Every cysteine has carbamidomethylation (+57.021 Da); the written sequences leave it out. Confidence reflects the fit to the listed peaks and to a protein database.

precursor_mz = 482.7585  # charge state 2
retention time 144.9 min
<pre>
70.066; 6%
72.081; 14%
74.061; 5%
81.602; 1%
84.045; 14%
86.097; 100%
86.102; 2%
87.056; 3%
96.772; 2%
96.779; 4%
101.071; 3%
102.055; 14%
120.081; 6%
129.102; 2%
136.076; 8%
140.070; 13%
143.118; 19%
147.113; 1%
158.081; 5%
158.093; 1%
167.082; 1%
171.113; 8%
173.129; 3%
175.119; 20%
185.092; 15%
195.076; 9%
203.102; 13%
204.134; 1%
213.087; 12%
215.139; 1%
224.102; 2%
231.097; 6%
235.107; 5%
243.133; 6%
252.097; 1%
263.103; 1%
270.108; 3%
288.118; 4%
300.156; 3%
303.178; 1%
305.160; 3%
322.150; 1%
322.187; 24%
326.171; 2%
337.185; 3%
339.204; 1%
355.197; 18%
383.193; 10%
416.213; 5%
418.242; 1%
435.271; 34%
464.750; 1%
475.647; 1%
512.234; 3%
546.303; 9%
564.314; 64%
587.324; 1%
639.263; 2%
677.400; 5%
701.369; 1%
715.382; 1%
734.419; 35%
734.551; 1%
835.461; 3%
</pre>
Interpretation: ETGLELFR
Est. probability: 99%
Elemental formula: C43H69N11O14 | Precursor error: -0.1 ppm | Explained intensity: 75% | Backbone bonds with an ion: 7 of 7 | Order taken from the database: none
Annotation:
74.061	imm. T
84.045	imm. E-H2O
86.097	imm. L/I
102.055	a1
120.081	imm. F
143.118	int. GL-CO
158.093	y1-NH3
171.113	int. GL
175.119	y1
203.102	a2
213.087	b2-H2O
215.139	int. LE-CO
231.097	b2
243.133	int. LE
270.108	b3-H2O
288.118	b3
300.156	int. GLE
305.160	y2-NH3
322.187	y2
339.204	y5²⁺
383.193	b4-H2O
435.271	y3
512.234	b5-H2O
546.303	y4-H2O
564.314	y4
677.400	y5
734.419	y6
835.461	y7

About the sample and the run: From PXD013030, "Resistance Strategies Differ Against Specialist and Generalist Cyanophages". Recorded for this sample: organism: Synechococcus; treatment: cyanophage infection. Digestion: trypsin. For these measurements the instrument was Q Exactive and fragmentation was done by HCD.